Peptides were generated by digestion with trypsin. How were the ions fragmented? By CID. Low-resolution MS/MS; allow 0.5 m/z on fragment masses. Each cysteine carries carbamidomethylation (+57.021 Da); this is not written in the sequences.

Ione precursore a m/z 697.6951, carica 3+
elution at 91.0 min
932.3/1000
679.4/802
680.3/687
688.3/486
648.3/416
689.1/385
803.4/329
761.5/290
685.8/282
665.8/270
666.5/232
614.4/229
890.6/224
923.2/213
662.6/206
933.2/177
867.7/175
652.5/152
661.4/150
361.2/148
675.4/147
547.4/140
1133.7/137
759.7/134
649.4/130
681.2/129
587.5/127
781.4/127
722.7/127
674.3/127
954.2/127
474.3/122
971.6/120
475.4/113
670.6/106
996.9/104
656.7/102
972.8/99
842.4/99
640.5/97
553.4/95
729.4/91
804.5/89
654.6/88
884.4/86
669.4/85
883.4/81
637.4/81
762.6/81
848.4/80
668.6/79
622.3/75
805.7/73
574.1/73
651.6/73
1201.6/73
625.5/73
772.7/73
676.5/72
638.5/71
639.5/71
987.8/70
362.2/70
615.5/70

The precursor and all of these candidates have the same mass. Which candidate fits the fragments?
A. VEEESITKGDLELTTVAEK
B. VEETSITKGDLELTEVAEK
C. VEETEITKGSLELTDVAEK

A
Matched fragment ions of the b and y series: 16 for A, 9 for B and 6 for C.

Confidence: firm
Peak annotations: y17++ (932.3); y6 (648.3); y15++ (803.4); y7 (761.5); b12++ (665.8); y8 (890.6); y16++ (867.7); y12++ (652.5); y5 (547.4); y14++ (759.7); y6 isotope (649.4); b13++ (722.7); y18++ (996.9); b6-H2O (669.4); y7 isotope (762.6); b5 (574.1); b11 (1201.6)